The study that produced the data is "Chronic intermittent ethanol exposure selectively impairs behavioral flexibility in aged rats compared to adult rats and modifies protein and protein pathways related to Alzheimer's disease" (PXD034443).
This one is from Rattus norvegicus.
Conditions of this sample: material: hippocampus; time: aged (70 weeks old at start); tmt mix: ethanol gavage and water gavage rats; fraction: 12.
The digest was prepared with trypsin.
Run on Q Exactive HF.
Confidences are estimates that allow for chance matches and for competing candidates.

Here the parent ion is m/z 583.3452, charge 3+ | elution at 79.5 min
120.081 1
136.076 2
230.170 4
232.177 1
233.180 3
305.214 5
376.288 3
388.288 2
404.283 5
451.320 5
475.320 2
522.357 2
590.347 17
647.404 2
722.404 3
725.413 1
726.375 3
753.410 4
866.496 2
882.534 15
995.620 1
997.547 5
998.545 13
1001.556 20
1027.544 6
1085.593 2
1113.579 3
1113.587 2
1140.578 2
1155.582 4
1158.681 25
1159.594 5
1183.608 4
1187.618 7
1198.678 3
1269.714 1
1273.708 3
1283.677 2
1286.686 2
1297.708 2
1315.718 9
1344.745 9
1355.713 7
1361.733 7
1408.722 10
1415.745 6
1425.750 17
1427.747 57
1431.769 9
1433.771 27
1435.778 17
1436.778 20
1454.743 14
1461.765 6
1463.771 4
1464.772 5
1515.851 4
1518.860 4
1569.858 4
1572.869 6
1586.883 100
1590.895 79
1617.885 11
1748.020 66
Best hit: no reliable match
Measured neutral mass: 1747.014 Da